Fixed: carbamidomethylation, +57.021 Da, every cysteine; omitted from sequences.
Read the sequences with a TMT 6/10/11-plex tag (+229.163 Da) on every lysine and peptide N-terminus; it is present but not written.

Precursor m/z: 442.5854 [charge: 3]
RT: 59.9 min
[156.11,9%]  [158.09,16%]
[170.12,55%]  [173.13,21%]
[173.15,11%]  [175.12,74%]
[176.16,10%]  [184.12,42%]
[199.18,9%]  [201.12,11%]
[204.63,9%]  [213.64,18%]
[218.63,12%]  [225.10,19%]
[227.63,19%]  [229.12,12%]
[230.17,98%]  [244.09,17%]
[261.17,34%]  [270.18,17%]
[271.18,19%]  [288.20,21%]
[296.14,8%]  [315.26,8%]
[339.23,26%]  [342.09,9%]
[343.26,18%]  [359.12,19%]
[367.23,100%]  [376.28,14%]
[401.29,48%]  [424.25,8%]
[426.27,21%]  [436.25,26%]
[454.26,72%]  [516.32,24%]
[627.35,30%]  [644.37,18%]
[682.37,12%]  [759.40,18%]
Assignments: 175.12 is y1; 288.20 is y2; 401.29 is y3; 516.32 is y4; 644.37 is y5; 759.40 is y6; 367.23 is b1; 184.12 is b1^2; 454.26 is b2; 227.63 is b2^2; 682.37 is b4; 158.09 is y1-NH3; 271.18 is y2-NH3; 627.35 is y5-NH3; 436.25 is b2-H2O; 218.63 is b2-H2O^2; 339.23 is a1; 426.27 is a2; 173.13 is int SL-CO; 201.12 is int SL; 229.12 is int LD; 244.09 is int DQ; 359.12 is int DQD; 230.17 is cleaved tag
Ranking:
  HSLDQDLLR	firm
PTMs: only the fixed ones
Chemical formula: C54[13C]4H97N16[15N]O18
Mass error: +3.1 ppm
Intensity explained: 75%
Cleavages seen: 8 of 8
Protein match: Serine/threonine-protein kinase TAO2 (Taok2, Q6ZQ29)

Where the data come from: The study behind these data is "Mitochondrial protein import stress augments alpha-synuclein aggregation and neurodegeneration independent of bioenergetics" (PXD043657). Species: Mus musculus. Sample conditions: material: spinal cord, Triton X-100 insoluble fraction; extract: 0.5% Triton X-100 insoluble fraction. The peptides result from digestion with trypsin. Data acquired on Orbitrap Fusion Lumos.